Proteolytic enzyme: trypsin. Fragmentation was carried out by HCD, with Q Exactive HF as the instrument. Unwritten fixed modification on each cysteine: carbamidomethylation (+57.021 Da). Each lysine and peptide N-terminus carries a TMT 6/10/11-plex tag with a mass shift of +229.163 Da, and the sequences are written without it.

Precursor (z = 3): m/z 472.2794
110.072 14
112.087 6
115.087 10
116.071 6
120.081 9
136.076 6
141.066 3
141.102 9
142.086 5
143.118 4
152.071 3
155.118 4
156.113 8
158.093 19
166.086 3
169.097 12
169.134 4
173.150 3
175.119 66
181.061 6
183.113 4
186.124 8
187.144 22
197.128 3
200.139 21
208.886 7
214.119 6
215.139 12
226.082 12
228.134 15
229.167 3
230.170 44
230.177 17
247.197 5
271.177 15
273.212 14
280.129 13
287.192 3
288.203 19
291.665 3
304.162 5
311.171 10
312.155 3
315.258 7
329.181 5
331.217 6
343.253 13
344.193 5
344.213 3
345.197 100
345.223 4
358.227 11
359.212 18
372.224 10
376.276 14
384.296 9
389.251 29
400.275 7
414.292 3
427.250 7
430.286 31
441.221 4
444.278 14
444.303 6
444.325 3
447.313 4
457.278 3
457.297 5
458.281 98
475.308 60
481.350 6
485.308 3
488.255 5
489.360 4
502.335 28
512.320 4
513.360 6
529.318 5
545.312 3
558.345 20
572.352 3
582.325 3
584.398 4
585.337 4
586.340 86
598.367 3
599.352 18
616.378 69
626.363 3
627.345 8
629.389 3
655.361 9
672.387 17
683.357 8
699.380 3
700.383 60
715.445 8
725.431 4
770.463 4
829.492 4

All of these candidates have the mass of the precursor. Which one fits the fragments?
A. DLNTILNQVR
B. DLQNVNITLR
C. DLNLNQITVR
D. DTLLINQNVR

B, that is, DLQNVNITLR. b and y ion matches: 3 for A, 12 for B, 4 for C and 2 for D.

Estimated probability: 99%
Interpreted peaks:
112.087 → imm. R-17
158.093 → y1-17
175.119 → y1
186.124 → y3-18^2
187.144 → int IT-28
197.128 → int IT-18
200.139 → int NI-28
214.119 → int NV
215.139 → int IT
228.134 → int NI
230.170 → cleaved tag
271.177 → y2-17
288.203 → y2
311.171 → int NIT-18
329.181 → int NIT
345.197 → b1
358.227 → y6^2
372.224 → y3-17
389.251 → y3
430.286 → a2
458.281 → b2
485.308 → y4-17
502.335 → y4
558.345 → a3
586.340 → b3
598.367 → y5-18
599.352 → y5-17
616.378 → y5
672.387 → a4
683.357 → b4-17
700.383 → b4
715.445 → y6
829.492 → y7